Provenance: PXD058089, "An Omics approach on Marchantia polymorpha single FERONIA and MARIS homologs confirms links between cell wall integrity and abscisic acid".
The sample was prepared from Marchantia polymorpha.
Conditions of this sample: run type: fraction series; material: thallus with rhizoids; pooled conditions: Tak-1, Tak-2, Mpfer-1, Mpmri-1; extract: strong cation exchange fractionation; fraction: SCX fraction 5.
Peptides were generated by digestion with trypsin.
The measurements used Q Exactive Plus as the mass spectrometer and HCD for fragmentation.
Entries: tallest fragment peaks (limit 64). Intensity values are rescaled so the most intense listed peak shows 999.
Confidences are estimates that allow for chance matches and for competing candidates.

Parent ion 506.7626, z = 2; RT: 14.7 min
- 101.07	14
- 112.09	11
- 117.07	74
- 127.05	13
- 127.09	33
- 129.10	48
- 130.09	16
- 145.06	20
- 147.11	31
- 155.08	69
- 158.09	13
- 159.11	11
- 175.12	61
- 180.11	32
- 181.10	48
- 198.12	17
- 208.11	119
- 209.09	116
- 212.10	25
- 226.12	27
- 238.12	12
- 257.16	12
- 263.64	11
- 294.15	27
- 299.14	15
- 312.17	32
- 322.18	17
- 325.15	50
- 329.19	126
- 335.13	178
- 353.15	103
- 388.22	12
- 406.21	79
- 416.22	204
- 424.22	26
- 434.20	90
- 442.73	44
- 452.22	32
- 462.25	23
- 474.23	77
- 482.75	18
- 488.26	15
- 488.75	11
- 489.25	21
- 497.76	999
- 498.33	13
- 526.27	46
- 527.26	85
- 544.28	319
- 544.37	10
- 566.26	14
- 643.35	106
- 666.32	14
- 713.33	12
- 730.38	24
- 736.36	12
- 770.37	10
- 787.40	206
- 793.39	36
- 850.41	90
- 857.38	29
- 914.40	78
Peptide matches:
1. QPGSVQSPGR (confidence 0.99)
Matched intensity: 72%; Bond coverage: 8 of 9; Neutral mass: 1011.511 Da
Fragment annotation: y1 = 175.12, y3 = 329.19, y4 = 416.22, y5 = 544.28, y6 = 643.35, y6^2 = 322.18, y7 = 730.38, y8 = 787.40, y9^2 = 442.73, b2 = 226.12, y1-NH3 = 158.09, y3-NH3 = 312.17, y5-H2O = 526.27, y5-NH3 = 527.26, y5-H2O^2 = 263.64, y8-NH3 = 770.37, b2-H2O = 208.11, b2-NH3 = 209.09, b4-NH3 = 353.15, b5-NH3 = 452.22, b7-H2O = 666.32, a1 = 101.07, a2 = 198.12, precursor-H2O^2 = 497.76, GS-CO internal = 117.07, GS-H2O internal = 127.05, PG-CO internal = 127.09, GS internal = 145.06, PG internal = 155.08, immonium R-NH3 = 112.09